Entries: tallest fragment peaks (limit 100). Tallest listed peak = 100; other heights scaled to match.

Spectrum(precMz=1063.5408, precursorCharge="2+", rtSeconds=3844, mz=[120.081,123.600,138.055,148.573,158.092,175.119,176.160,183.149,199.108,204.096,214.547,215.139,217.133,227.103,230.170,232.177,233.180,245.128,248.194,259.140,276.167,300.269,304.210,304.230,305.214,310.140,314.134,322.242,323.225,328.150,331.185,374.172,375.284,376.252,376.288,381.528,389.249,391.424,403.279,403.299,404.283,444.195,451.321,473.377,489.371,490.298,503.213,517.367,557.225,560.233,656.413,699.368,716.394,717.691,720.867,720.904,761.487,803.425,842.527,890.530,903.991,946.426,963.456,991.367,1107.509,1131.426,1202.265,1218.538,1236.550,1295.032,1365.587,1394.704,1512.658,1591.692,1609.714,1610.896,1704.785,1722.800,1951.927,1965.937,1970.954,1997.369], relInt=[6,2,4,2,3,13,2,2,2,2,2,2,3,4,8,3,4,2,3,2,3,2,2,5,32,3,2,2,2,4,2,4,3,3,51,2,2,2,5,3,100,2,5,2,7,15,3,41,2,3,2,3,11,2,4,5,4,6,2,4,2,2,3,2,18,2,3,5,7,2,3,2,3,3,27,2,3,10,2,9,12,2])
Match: [TMTpro]-VLPFEEGSC[Carbamidomethyl]SPETLTR, almost certain
Molecular formula: C86[13C]7H149N21[15N]2O31S
Precursor error: -0.7 ppm
From protein: WD repeat-containing protein 81 (Wdr81, D4A929)
Residues: 120-135
Taxon: Rattus norvegicus
Order taken from the database: G7-S8, P11-E12
Assigned peaks: imm(F) at 120.081, y1-17 at 158.092, y1 at 175.119, int PE-28 at 199.108, int TL at 215.139, int PF-28 at 217.133, int PE at 227.103, int PF at 245.128, y2-17 at 259.140, y2 at 276.167, cleaved tag at 305.214, int PET-18 at 310.140, int SPE at 314.134, int PET at 328.150, int PFE at 374.172, a1 at 376.288, y3 at 389.249, b1 at 404.283, a2 at 489.371, y4 at 490.298, int PFEE at 503.213, b2 at 517.367, int PFEEG at 560.233, y6-17 at 699.368, y6 at 716.394, b4 at 761.487, y7 at 803.425, b5 at 890.530, y8-17 at 946.426, y8 at 963.456, y10 at 1107.509, y11-18 at 1218.538, y11 at 1236.550, y12 at 1365.587, y13 at 1512.658, y14-18 at 1591.692, y14 at 1609.714, y15-18 at 1704.785, y15 at 1722.800

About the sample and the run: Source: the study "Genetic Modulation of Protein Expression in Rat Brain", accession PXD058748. Sample from Rattus norvegicus. Conditions of this sample: material: whole brain. Digested with trypsin. Fragment spectra were generated by HCD and measured on Orbitrap Fusion.